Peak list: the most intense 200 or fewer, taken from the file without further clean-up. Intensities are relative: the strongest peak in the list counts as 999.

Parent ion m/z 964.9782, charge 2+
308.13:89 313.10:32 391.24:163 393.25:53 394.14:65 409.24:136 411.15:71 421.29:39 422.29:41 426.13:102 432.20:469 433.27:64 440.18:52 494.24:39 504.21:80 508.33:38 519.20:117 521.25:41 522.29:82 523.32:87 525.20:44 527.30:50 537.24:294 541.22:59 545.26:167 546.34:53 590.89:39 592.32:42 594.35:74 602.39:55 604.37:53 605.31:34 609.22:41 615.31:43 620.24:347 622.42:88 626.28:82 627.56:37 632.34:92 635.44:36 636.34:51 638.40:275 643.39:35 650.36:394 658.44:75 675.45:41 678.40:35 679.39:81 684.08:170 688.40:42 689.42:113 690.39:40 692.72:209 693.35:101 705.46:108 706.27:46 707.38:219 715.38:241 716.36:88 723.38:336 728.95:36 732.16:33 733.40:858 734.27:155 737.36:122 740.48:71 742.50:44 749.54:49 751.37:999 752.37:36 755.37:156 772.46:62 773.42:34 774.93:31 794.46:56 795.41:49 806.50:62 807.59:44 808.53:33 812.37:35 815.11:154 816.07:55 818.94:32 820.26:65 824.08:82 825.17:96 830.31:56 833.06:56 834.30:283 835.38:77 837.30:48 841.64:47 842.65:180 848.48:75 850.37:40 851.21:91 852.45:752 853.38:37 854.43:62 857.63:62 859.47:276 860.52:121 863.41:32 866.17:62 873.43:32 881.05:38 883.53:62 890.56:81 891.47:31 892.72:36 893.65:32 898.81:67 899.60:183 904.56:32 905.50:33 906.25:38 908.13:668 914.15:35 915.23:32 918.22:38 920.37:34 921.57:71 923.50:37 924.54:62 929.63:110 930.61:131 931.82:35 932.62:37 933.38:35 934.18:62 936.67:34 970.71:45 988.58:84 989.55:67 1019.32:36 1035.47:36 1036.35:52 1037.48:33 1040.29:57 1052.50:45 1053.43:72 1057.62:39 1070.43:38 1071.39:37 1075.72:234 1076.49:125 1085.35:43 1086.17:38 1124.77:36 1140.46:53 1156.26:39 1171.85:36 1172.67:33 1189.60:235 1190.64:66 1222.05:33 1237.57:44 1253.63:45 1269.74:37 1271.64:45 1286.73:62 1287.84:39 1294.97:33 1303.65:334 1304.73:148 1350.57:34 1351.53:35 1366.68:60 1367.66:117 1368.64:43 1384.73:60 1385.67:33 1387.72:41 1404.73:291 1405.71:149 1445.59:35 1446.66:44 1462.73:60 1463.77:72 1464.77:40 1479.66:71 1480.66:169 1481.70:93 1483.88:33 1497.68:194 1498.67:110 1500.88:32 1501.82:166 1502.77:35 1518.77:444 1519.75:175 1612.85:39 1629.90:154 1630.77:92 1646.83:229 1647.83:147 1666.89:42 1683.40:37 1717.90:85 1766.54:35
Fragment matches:
393.25 b4-18
394.14 b4-17
411.15 b4
432.20 y3
433.27 y3 isotope
525.20 b5
527.30 y4-18
545.26 y4
546.34 y4 isotope
609.22 b6-17
626.28 b6
658.44 y5
723.38 b7-17
755.37 y6-17
772.46 y6
773.42 y6 isotope
824.08 y14^2
837.30 b8-17
854.43 b8
859.47 y7
860.52 y7 isotope
908.13 y16^2
988.58 y8
989.55 y8 isotope
1052.50 b10-18
1053.43 b10-17
1057.62 y9-18
1070.43 b10
1140.46 b11-17
1189.60 y10
1190.64 y10 isotope
1303.65 y11
1304.73 y11 isotope
1366.68 b13-18
1367.66 b13-17
1368.64 b13-17 isotope
1387.72 y12-17
1404.73 y12
1405.71 y12 isotope
1479.66 b14-18
1480.66 b14-17
1481.70 b14-17 isotope
1497.68 b14
1498.67 b14 isotope
1518.77 y13
1519.75 y13 isotope
1646.83 y14
1647.83 y14 isotope
1717.90 y15
Candidate: NPAQNTNNSESNLIWVK (0.99)
Mods: none
Molecular formula: C82H129N25O29
Calculated mass: 1927.9388 Da
Precursor mass error: +1.6 ppm
Bonds covered: 14 of 16
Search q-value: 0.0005
Stretches of unproven order: W15-K17

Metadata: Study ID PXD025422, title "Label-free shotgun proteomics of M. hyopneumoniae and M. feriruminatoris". Species in the dataset: Mesomycoplasma hyopneumoniae 232 and Mycoplasma feriruminatoris. Peptides were produced with trypsin as the protease. The spectra come from LTQ Orbitrap Velos, and fragmentation was by CID. The fragment scans are low resolution (about ±0.5 m/z).